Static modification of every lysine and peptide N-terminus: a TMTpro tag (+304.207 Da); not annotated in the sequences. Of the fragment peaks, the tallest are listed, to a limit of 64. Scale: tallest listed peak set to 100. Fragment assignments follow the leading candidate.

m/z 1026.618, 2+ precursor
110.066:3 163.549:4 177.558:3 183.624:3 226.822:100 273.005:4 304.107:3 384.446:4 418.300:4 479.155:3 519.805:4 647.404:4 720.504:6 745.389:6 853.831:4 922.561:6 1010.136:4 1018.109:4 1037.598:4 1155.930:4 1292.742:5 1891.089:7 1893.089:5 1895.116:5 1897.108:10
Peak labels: 418.300 (b1), 647.404 (b3), 720.504 (y3), 922.561 (y5), 1018.109 (prec-NH3²⁺), 1037.598 (y6), 1292.742 (y9)
Peptide candidates: {"LTQIAIADSDKLR": "99%"}
Mods: only the fixed ones; Chemical formula: C78[13C]14H160N20[15N]4O27; Theoretical neutral mass: 2051.2236 Da; Share of listed intensity explained: 15%; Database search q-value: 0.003; Order not shown by the fragments: T2-Q3, A5-A7, S9-D10, K11-R13

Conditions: The proteins underwent trypsin digestion. Which instrument? Orbitrap Fusion Lumos.